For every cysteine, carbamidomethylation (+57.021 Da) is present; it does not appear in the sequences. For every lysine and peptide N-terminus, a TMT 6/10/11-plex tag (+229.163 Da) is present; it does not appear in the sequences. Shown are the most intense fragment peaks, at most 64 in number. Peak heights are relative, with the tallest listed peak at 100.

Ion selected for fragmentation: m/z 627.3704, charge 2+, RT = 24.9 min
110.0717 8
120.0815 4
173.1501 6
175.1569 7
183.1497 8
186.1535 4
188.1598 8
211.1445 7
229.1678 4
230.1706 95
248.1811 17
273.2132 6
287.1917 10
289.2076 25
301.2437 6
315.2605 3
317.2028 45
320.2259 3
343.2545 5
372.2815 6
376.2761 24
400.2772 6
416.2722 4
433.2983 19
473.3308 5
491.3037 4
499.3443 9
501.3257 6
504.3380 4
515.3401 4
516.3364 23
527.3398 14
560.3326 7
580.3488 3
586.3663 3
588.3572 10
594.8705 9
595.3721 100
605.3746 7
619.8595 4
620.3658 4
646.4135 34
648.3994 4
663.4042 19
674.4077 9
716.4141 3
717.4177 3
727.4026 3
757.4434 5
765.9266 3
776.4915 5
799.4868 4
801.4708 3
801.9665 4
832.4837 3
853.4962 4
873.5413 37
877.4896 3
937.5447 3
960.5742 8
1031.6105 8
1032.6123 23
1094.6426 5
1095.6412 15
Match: SPLFM(ox)GK (0.99)
PTMs: oxidation on M5; Formula: C52[13C]8H98N10[15N]2O14S; Matched intensity: 63%; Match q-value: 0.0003; Organism: Homo sapiens
Assignments:
mz,ion
120.0815,Imm-F
230.1706,cleaved tag
289.2076,a1
317.2028,b1
376.2761,y1
416.2722,y2-NH3
433.2983,y2
499.3443,a3
516.3364,y3-CH4SO
527.3398,b3
595.3721,precursor-CH4SO++
646.4135,a4
663.4042,y4-CH4SO
674.4077,b4
727.4026,y4
757.4434,b5-CH4SO
776.4915,y5-CH4SO
873.5413,y6-CH4SO
937.5447,y6

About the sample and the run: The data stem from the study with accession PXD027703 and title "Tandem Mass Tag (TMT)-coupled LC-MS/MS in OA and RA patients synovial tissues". The sample was obtained from Homo sapiens. The sample: run type: fraction series; material: synovial tissue; mixed groups: rheumatoid arthritis pools and osteoarthritis pools; extract: high pH reversed-phase peptide fraction. enzyme=trypsin. Fragmentation by HCD; spectra measured on Q Exactive.